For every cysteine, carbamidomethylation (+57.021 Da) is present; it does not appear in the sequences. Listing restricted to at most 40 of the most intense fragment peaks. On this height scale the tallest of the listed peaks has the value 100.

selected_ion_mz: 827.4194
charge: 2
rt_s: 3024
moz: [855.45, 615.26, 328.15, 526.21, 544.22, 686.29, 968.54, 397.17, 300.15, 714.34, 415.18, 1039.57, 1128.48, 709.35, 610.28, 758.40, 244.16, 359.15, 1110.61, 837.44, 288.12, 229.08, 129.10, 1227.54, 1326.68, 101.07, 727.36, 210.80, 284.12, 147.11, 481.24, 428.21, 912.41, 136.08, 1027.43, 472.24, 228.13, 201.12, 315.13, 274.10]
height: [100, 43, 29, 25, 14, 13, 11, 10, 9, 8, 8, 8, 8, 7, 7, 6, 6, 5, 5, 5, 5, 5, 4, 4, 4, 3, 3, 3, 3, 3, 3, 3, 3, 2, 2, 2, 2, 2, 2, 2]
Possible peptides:
1. (ac)-ADVSEAALPPASQEVK, 0.99
PTMs: acetylation on the N-terminus
Share of listed intensity explained: 84%
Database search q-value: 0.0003
Marked peaks: 147.11 [y1+] | 758.40 [y7+] | 855.45 [y8+] | 968.54 [y9+] | 1039.57 [y10+] | 1110.61 [y11+] | 1326.68 [y13+] | 229.08 [b2+] | 328.15 [b3+] | 415.18 [b4+] | 544.22 [b5+] | 615.26 [b6+] | 686.29 [b7+] | 129.10 [y1-H2O+] | 837.44 [y8-H2O+] | 397.17 [b4-H2O+] | 526.21 [b5-H2O+] | 300.15 [a3+] | 288.12 [SEA internal] | 359.15 [SEAA internal] | 481.24 [PPASQ internal] | 610.28 [PPASQE internal] | 101.07 [Q immonium]
Apparently also in the isolation window: IGQEVTDAMTEDAFK, charge 2, m/z 827.88; its peaks: 428.21 [b4+] | 912.41 [y8+] | 1027.43 [y9+] | 1128.48 [y10+]

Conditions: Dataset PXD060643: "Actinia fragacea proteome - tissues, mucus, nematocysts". The sample under study is from Actinia fragacea. Experimental condition: extract: SDT buffer protein extract, trypsin digest. Protein digestion was performed with trypsin. Mass spectrometer used: Q Exactive HF.